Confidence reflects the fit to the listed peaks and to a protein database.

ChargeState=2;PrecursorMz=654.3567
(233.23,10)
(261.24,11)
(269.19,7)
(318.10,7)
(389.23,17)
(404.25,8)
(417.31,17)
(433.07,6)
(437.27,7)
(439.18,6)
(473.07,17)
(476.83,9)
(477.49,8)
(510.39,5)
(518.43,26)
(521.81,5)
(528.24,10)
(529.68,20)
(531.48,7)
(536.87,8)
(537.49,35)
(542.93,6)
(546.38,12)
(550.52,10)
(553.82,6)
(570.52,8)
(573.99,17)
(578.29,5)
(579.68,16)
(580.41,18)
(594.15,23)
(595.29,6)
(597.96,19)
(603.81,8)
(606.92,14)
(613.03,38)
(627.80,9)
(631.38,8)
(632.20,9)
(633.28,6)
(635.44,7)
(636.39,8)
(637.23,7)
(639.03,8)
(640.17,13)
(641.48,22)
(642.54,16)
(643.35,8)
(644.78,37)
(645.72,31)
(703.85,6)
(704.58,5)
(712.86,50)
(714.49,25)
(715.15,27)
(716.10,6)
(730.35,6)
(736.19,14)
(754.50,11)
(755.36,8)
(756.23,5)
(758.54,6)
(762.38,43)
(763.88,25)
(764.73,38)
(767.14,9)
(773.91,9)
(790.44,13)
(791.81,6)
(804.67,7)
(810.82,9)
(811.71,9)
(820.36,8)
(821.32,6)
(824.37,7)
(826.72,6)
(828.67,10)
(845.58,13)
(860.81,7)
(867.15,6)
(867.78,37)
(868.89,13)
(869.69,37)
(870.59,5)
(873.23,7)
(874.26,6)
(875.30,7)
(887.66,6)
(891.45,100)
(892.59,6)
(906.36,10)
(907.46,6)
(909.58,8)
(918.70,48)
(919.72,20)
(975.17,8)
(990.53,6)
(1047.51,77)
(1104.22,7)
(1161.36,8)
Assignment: IFGVELMNSGLK
Chance of being right: 99%
Other possibilities: none
Modifications: none; Calculated mass: 1306.6955 Da; Matched intensity: 27%; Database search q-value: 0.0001; Precursor neutral mass: 1306.699 Da
Fragment matches: {"y4": 404.25, "y7": 762.38, "y8": 891.45, "y9": 990.53, "y10": 1047.51, "y11++": 597.96, "b2": 261.24, "b3": 318.10, "b4": 417.31, "b5": 546.38, "b7": 790.44, "b5-H2O": 528.24, "a2": 233.23, "a4": 389.23, "y5 or a5": 518.43, "a6 or y6-H2O": 631.38, "y8 isotope": 892.59}

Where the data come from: Species in the dataset: Bathymodiolus thermophilus and Bathymodiolus azoricus. The sample: material: gill tissue. Digestion protease: trypsin. Expect fragment mass errors of up to 0.5 m/z.